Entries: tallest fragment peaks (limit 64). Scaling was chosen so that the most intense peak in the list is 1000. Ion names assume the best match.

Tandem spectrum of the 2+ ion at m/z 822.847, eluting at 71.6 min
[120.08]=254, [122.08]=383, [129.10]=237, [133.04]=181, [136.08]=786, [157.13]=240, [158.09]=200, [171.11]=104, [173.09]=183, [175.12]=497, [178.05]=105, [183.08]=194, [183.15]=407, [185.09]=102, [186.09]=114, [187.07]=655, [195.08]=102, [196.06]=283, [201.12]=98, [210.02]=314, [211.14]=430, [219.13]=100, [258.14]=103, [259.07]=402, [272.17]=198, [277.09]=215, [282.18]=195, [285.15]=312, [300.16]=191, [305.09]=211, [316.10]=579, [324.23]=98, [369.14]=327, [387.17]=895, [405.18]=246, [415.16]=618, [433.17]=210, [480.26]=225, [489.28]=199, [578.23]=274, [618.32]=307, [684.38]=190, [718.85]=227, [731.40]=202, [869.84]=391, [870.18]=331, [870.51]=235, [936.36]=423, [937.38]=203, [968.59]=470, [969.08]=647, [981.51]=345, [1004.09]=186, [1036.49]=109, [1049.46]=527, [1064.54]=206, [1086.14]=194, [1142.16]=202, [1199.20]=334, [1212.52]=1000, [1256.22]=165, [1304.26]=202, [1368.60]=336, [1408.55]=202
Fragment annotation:
219.13  y(2) +LS
936.36  y(8)
1049.46  y(9) +L
1212.52  y(10) +Y
1368.60  y(12) +GV
277.09  b(2) +EM[Oxidation]
433.17  b(4) +GV
201.12  y(2)-H2O
258.14  y(3)-H2O
259.07  b(2)-H2O
316.10  b(3)-H2O
415.16  b(4)-H2O
578.23  b(5)-H2O
1408.55  b(12)-H2O
405.18  a(4)
305.09  int C[Carbamidomethyl]SG
133.04  Imm-C(cam)
136.08  Imm-Y
Peptide matches: {"EM[Oxidation]GVYLDYIC[Carbamidomethyl]SGLS with a sodium ion in place of a proton (+21.982 Da); the site is not settled": "40%"}
Precursor neutral mass: 1643.679 Da

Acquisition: The analysed material came from Synechocystis sp. PCC 6803 substr. GT-S. Enzymatic digestion was performed using trypsin. Tandem mass spectra were obtained on Q Exactive HF.